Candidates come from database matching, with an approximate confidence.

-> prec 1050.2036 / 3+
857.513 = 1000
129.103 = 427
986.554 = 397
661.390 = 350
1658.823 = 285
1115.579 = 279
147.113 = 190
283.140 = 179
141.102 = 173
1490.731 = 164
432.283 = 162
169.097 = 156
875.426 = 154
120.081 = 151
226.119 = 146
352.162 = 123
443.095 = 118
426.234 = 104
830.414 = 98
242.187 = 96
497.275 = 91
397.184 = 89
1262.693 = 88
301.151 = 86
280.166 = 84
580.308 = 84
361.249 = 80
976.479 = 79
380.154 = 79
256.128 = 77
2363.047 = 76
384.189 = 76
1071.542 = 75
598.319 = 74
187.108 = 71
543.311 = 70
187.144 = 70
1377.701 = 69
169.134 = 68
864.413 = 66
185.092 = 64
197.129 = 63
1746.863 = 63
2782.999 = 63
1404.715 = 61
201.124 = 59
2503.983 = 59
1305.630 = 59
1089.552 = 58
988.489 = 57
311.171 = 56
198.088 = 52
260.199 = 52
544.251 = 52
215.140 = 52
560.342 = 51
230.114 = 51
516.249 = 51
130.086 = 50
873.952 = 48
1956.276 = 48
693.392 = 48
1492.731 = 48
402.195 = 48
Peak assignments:
147.11 → y1 +K
260.20 → y2 +L
361.25 → y3 +T
432.28 → y4 +A
560.34 → y5 +Q
661.39 → y6 +T
857.51 → y8 +PV
986.55 → y9 +E
1115.58 → y10 +E
242.19 → b2 +LK
875.43 → b9
976.48 → b10 +T
1089.55 → b11 +I
1490.73 → b16
1658.82 → b18 +PA
129.10 → y1-H2O
130.09 → y1-NH3
543.31 → y5-NH3
1071.54 → b11-H2O
1492.73 → b31-H2O 2+
141.10 → internal PA-CO
169.10 → internal PA
169.13 → internal PV-CO
185.09 → internal SP
187.11 → internal SV
187.14 → internal TI-CO
197.13 → internal PV
201.12 → internal VT
215.14 → internal TI
226.12 → internal PAG
230.11 → internal TQ
256.13 → internal SPA
283.14 → internal PAGG
301.15 → internal KDG
397.18 → internal PAGGN
426.23 → internal PVTQ
497.28 → internal PVTQA
544.25 → internal PAGGNF
598.32 → internal PVTQAT
120.08 → immonium F
Leading candidate: LKDGSMGSVTIGGTVSPAGGNFEEPVTQATLK (confidence 90%)
Chemical formula: C135H222N36O48S
Mass error: +4.2 ppm
Protein match: V-type ATP synthase alpha chain (atpA, A0A0B7GVM1)
Precursor neutral mass: 3147.589 Da
Order not fixed by the main ion series: L1-K2, D3-V9, G12-S16, P17-A18, G19-F22, P25-V26

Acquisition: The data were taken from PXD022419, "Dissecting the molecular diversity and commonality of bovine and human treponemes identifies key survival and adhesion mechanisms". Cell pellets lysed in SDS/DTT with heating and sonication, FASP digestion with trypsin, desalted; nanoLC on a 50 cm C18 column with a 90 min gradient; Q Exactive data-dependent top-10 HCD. The protein sample was treated with trypsin for digestion. Measurements were performed with Q Exactive as the instrument.